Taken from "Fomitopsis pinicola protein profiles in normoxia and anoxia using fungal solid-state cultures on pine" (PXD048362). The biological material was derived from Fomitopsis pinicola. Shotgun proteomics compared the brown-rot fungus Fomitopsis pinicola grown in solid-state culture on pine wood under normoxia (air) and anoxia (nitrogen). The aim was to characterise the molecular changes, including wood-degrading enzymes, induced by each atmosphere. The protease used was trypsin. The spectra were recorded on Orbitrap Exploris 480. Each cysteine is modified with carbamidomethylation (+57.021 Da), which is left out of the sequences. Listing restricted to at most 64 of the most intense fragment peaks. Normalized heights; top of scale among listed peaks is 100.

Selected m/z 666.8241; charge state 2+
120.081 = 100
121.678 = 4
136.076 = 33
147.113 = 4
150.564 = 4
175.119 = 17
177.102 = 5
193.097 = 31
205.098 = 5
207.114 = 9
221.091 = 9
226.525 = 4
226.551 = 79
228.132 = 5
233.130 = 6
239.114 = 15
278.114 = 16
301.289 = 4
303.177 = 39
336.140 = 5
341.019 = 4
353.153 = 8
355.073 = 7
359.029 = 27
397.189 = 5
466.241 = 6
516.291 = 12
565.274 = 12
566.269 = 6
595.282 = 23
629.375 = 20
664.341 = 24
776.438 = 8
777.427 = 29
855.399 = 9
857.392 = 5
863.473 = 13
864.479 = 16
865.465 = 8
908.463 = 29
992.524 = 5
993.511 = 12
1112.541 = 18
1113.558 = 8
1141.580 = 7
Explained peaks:
| m/z | ion |
|---|---|
| 120.081 | imm F |
| 136.076 | imm Y |
| 175.119 | y(1) |
| 177.102 | internal GF-CO |
| 193.097 | a(2) |
| 205.098 | internal GF |
| 221.091 | b(2) |
| 278.114 | b(3) |
| 303.177 | y(2) |
| 336.140 | internal GFM |
| 565.274 | y(4) |
| 664.341 | y(5) |
| 777.427 | y(6) |
| 908.463 | y(7) |
| 1112.541 | y(9) |
Best hit: GYGFMLVFDQR
How sure: 99%
Modifications: none
Theoretical neutral mass: 1331.6332 Da
Precursor mass error: +0.3 ppm
Cleavages seen: 8 of 10
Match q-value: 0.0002
Observed mass: 1331.634 Da
Residues whose order the peaks leave open: G1-Y2, F8-D9
Probably co-isolated: THNLEPYFESFINNLR [z=3] - b(2) 239.114, b(4) 466.241, y(4) 516.291, b(5) 595.282, y(5) 629.375, y(6) 776.438, b(7) 855.399, y(7) 863.473